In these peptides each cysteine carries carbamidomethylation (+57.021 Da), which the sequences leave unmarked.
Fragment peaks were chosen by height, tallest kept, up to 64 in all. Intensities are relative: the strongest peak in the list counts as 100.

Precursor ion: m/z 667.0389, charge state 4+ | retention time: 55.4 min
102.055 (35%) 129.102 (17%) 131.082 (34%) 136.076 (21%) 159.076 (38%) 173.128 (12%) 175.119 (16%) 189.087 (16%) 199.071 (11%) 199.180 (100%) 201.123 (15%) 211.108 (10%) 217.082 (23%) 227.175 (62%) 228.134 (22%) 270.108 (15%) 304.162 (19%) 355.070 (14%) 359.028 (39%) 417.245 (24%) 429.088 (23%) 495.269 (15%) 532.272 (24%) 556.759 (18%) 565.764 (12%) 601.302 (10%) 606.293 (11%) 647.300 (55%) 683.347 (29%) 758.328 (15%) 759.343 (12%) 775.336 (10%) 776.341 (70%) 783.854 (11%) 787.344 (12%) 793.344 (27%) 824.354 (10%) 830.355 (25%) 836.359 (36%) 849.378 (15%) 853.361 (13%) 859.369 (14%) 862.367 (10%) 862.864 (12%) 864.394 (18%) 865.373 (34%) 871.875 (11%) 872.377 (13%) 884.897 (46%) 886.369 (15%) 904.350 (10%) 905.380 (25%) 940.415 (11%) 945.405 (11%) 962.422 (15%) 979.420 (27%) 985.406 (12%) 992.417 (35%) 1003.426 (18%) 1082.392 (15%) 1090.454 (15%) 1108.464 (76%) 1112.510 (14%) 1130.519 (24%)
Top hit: ASETDTHSIGEKN[Deamidated]SSQSEEDDIER - moderate, 70%; else ASETDTHSIGEKNSSQ[Deamidated]SEEDDIER - very low, 30%
Source protein: BCL2/adenovirus E1B 19 kDa protein-interacting protein 3 (BNIP3, Q12983) | Precursor neutral mass: 2664.126 Da
Fragment annotation (best match): 175.119 = y1+ +R; 304.162 = y2+ +E; 417.245 = y3+ +I; 532.272 = y4+ +D; 647.300 = y5+ +D; 776.341 = y6+ +E; 905.380 = y7+ +E; 992.417 = y8+ +S; 862.367 = y15++; 962.422 = y17++ +SI; 793.344 = y21+++; 836.359 = y22+++ +E; 865.373 = y23+++ +S; 159.076 = b2+ +AS; 945.405 = b18++; 758.328 = y6-H2O+; 853.361 = y15-H2O++; 270.108 = b3-H2O+; 871.875 = b17-H2O++; 872.377 = b17-NH3++; 131.082 = a2+; 102.055 = Imm-E; 862.864 = y15++ iso1

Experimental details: Species: Homo sapiens. Sample details: material: prostate tissue, FFPE radical prostatectomy; extract: whole cell protein extract, FASP digest; method: super-SILAC spike-in, SAX fractionation, Q Exactive. The protein sample was treated with trypsin for digestion. Peptide fragmentation: HCD.